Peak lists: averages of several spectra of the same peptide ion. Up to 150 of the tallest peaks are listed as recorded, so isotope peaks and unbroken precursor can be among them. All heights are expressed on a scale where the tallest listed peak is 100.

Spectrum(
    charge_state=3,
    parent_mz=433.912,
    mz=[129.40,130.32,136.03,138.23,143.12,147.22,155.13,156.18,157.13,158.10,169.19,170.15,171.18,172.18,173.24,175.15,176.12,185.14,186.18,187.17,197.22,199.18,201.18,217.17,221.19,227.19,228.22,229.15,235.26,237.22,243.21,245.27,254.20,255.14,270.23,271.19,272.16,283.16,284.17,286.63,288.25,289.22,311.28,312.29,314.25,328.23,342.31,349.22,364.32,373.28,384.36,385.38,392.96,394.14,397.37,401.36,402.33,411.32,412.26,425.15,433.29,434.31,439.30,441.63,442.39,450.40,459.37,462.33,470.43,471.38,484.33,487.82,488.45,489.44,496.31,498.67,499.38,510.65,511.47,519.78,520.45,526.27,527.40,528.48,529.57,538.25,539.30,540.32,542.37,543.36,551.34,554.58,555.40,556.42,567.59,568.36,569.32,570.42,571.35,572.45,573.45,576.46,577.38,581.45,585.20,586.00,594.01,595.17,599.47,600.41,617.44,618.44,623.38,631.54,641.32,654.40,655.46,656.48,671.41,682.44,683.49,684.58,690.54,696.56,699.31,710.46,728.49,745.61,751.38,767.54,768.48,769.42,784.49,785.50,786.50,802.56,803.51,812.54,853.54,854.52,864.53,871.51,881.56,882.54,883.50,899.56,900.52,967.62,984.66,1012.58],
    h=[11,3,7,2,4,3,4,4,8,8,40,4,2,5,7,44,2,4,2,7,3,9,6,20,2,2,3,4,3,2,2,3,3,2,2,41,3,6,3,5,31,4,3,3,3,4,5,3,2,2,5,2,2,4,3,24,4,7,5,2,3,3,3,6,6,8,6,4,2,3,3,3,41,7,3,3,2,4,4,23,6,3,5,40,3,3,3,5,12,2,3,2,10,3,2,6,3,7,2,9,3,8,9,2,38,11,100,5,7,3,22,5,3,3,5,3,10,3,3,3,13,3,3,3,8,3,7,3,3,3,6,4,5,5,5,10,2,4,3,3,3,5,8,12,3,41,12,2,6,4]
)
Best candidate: LMRPGQESLIR (confident)
Modifications: none
Formula: C55H98N18O16S
Calculated mass: 1298.7129 Da
Labelled peaks: 158.10 y1-NH3; 175.15 y1; 217.17 a2; 288.25 y2; 401.36 y3 or b3; 488.45 y4; 489.44 y4 M+1; 528.48 y9++; 555.40 b5; 556.42 b5 M+1; 594.01 y10++; 617.44 y5; 618.44 y5 M+1; 655.46 a6; 683.49 b6; 684.58 b6 M+1; 802.56 y7; 803.51 y7 M+1; 812.54 b7; 881.56 b8-H2O or y8-H2O; 882.54 y8-NH3 or b8-NH3; 899.56 y8 or b8; 1012.58 b9

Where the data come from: The sample under study is from Zea mays. The experiment used HCD for fragmentation. Fragment m/z values are accurate only to about 0.5.